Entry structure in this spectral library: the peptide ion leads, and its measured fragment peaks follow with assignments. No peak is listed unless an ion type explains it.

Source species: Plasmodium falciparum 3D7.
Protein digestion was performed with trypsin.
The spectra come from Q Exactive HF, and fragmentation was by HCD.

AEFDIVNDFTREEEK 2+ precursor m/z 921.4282
129.102 (31) y1-H2O,
130.086 (26) y1-NH3,
147.113 (26) y1,
173.092 (45) a2,
201.087 (100) b2,
258.145 (31) y2-H2O,
376.185 (27) int. FDI,
463.183 (87) b4,
548.275 (20) a5,
576.262 (22) b5,
938.448 (34) y7,
1053.478 (28) y8,
1150.509 (15) y9-NH3,
1167.527 (90) y9,
1266.595 (100) y10,
1379.681 (19) y11,
1494.708 (15) y12
Conf.: 99%

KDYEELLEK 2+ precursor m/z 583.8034
84.045 (10) immonium E-H2O,
84.081 (100) immonium K-NH3,
86.097 (53) immonium L/I,
101.108 (5) a1,
102.055 (11) immonium E,
129.102 (53) y1-H2O,
130.086 (17) y1-NH3,
136.076 (21) immonium Y,
147.113 (23) y1,
226.119 (9) b2-H2O,
227.101 (5) b2-NH3,
244.129 (9) b2,
258.144 (18) y2-H2O,
276.155 (11) y2,
372.178 (5) int. EEL,
389.239 (9) y3,
408.140 (6) int. DYE,
422.152 (6) int. YEE,
502.324 (5) y4,
535.236 (4) int. YEEL,
537.181 (10) int. DYEE,
575.289 (3) p-NH3(2+),
631.366 (5) y5,
648.256 (4) b5-NH3,
665.278 (4) b5,
778.364 (9) b6,
923.476 (12) y7,
1038.495 (13) y8
Conf.: 99%

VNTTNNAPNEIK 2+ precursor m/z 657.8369
102.056 (10) immonium E,
129.102 (74) y1-H2O,
130.086 (25) y1-NH3,
141.102 (8) int. AP-CO,
147.113 (43) y1,
169.098 (28) int. AP,
185.092 (9) int. TT-H2O,
186.124 (13) a2,
197.092 (18) b2-NH3,
198.087 (6) int. NT-H2O,
203.103 (5) int. TT,
212.103 (13) int. PN,
214.119 (57) b2,
216.098 (19) int. NT,
260.197 (19) y2,
297.156 (7) b3-H2O,
315.167 (9) b3,
341.145 (44) int. PNE,
371.232 (7) y3-H2O,
389.240 (7) y3,
401.176 (6) int. TNNA,
412.182 (7) int. APNE,
454.229 (20) int. PNEI,
530.259 (24) b5,
583.308 (9) y5-NH3,
600.337 (100) y5,
671.375 (33) y6,
785.409 (24) y7,
882.423 (8) y8-NH3,
899.459 (34) y8,
1000.508 (26) y9,
1101.546 (15) y10
Conf.: 99%

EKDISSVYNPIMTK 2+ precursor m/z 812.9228
129.103 (100) y1-H2O,
130.087 (10) y1-NH3,
136.076 (42) immonium Y,
147.113 (25) y1,
240.134 (58) b2-H2O,
248.160 (21) y2,
258.145 (15) b2,
325.186 (8) int. NPI,
355.161 (33) b3-H2O,
373.173 (32) b3,
379.201 (24) y3,
468.244 (9) b4-H2O,
518.265 (20) y9-NH3(2+),
589.338 (53) y5,
703.378 (15) y6,
866.446 (20) y7,
965.510 (9) y8,
1036.498 (11) b9,
1052.536 (14) y9,
1139.575 (29) y10,
1367.683 (13) y12
Conf.: 90%

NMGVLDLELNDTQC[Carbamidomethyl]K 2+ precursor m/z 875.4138
129.102 (13) y1-H2O,
130.087 (4) y1-NH3,
147.113 (9) y1,
157.097 (5) int. GV,
189.069 (4) int. MG,
201.123 (4) int. LD-CO,
218.096 (26) a2,
228.135 (5) int. LN,
229.064 (14) b2-NH3,
229.118 (7) int. LD,
243.135 (4) int. LE,
246.091 (100) b2,
286.086 (11) b3-NH3,
288.139 (7) int. MGV,
303.112 (81) b3,
307.143 (25) y2,
343.162 (7) int. LND,
358.162 (6) int. DLE,
374.187 (13) a4,
385.209 (5) int. GVLD,
402.181 (19) b4,
417.191 (8) y3-H2O,
418.176 (12) y3-NH3,
435.203 (9) y3,
471.249 (6) int. LDLE,
536.250 (27) y4,
651.278 (18) y5,
748.290 (5) y6-NH3,
765.320 (27) y6,
861.378 (4) y7-NH3,
878.405 (30) y7,
989.436 (8) y8-H2O,
990.425 (4) y8-NH3,
1007.448 (24) y8,
1120.531 (23) y9,
1218.536 (4) y10-NH3,
1235.560 (30) y10,
1330.625 (4) y11-H2O,
1331.623 (4) y11-NH3,
1348.642 (35) y11,
1447.709 (4) y12,
1504.739 (10) y13
Conf.: 99%

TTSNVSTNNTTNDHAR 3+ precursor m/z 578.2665
175.106 (92) a2,
185.092 (42) b2-H2O,
203.103 (56) b2,
246.156 (21) y2,
301.151 (24) int. SNV,
383.217 (100) y3,
498.237 (29) y4,
563.254 (20) y10-H2O(2+),
612.282 (44) y5,
713.326 (91) y6,
814.387 (71) y7,
911.412 (26) y8-NH3,
928.423 (37) y8,
1042.453 (42) y9,
1143.518 (26) y10,
1230.541 (38) y11
Conf.: 99%